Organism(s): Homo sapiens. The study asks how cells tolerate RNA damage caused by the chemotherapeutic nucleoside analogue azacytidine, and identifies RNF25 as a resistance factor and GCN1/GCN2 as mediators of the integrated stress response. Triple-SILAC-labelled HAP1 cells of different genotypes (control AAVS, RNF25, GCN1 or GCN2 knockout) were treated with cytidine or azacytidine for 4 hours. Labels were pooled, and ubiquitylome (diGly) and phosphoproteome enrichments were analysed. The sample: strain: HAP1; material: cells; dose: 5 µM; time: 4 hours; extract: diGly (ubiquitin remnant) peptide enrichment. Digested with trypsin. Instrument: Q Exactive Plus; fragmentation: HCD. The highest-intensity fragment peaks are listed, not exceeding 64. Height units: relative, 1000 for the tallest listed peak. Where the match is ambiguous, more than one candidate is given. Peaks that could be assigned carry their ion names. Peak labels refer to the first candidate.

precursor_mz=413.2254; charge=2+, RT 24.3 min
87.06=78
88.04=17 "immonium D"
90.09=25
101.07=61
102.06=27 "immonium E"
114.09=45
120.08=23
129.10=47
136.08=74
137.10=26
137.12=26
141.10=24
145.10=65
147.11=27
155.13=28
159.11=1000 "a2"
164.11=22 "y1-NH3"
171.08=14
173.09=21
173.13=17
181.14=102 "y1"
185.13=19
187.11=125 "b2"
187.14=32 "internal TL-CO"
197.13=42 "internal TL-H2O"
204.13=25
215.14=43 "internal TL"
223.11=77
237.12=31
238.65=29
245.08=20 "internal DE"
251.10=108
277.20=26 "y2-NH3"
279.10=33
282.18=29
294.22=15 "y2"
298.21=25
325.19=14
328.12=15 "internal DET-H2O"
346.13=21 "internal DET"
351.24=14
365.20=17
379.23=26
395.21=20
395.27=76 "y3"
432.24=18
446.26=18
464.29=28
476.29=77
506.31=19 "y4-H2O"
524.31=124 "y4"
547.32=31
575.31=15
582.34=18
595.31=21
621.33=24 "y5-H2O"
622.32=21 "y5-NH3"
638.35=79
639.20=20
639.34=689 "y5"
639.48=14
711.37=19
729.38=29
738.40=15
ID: SVDETLR(+6.02)
Probability: 99%
Not ruled out: none
PTMs: a heavy SILAC label on R7
Formula: C27[13C]6H58N10O14
Calculated monoisotopic mass: 824.4335 Da
Share of listed intensity explained: 63%
Bonds covered: 5 of 6
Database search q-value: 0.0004
Neutral mass: 824.436 Da
Residues the ladder does not order: S1-V2